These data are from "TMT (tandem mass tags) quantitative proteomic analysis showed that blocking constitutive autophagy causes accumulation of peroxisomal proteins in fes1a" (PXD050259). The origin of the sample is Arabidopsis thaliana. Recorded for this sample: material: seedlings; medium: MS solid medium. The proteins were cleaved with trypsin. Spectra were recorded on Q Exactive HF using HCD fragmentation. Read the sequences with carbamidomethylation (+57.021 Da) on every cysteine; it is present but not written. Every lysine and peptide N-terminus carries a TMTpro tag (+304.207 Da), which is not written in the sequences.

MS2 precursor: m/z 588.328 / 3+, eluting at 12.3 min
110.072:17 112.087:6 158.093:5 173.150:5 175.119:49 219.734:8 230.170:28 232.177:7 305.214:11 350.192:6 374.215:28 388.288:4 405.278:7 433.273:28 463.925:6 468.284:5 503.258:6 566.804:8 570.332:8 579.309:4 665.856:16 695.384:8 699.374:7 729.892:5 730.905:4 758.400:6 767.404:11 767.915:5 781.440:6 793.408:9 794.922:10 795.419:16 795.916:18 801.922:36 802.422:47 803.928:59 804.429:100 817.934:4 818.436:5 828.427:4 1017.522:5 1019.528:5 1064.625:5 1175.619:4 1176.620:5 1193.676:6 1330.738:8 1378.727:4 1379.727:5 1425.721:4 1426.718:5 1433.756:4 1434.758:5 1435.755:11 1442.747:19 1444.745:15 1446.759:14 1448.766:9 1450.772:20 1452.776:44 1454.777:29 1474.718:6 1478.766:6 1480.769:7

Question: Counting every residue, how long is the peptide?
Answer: Length: 9 residues.

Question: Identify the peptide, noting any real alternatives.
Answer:
1. QHEEKEAQR	very high

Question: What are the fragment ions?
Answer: y1 = 175.119, y3 = 374.215, b1 = 433.273, H immonium = 110.072, y8++ = 665.856, whole tag = 305.214, b2 = 570.332, b6++ = 695.384, b3 = 699.374, a1 = 405.278, y4 = 503.258, b3++ = 350.192, R-NH3 immonium = 112.087, y7-NH3 = 1176.620, y5++ = 468.284, y1-NH3 = 158.093, b7++ = 730.905

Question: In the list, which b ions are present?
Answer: b1, b2, b3, b6 and b7.

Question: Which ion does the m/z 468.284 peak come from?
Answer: That peak, m/z 468.284, is y5++: the last 5 residues (KEAQR), charge 2+.